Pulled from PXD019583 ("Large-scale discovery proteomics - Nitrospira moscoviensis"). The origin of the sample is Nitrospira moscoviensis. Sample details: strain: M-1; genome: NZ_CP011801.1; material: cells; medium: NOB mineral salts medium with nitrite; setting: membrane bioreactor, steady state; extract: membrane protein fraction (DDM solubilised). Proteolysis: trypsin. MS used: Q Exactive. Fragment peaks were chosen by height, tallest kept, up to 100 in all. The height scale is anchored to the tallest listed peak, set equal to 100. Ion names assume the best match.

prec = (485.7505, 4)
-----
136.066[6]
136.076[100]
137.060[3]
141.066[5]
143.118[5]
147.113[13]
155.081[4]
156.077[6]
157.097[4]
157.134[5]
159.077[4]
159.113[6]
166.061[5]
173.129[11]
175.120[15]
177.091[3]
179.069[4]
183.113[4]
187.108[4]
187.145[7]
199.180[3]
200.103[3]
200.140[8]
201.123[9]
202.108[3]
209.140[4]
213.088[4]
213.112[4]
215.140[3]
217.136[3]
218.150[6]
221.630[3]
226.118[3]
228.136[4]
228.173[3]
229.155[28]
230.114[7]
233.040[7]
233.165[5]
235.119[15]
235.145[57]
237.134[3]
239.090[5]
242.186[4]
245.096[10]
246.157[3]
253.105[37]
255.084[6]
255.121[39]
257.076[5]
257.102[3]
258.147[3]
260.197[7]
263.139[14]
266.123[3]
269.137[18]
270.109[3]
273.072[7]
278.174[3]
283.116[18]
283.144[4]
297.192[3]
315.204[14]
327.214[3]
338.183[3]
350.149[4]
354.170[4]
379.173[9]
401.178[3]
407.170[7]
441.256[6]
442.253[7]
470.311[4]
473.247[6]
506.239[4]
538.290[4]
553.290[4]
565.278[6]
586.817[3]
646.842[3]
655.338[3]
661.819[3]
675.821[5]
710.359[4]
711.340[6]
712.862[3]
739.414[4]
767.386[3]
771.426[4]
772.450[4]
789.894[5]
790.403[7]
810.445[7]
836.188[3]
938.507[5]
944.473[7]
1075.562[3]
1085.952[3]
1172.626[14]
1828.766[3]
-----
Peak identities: y(2)+ +PI = 229.155, y(6)+ = 739.414, y(7)+ +A = 810.445, y(8)+ +Q = 938.507, y(9)+ +H = 1075.562, y(9)++ = 538.290, y(10)+ +P = 1172.626, y(10)++ = 586.817, y(11)++ +H = 655.338, y(12)++ +D = 712.862, y(14)++ +GP = 789.894, b(2)+ +VY = 263.139, a(2)+ = 235.145, int. GPD = 270.109, int. PDH = 350.149, int. GPDH = 407.170, immonium Y = 136.076, y(14)++ 13C = 790.403
Putative peptide: VYVGPDHPHQAQRPEPI [0.99]
Mods: none
Formula: C87H130N26O25
Mass error: +1.5 ppm
Matched intensity: 35%
Bonds covered: 10 of 16
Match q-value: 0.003
Source protein: Large ribosomal subunit protein uL13 (rplM, A0A0K2GC42)
Residues: 124-140
Organism: Nitrospira moscoviensis
Neutral mass: 1938.973 Da
Order not shown by the fragments: V1-Y2, G4-P5, Q12-E15, P16-I17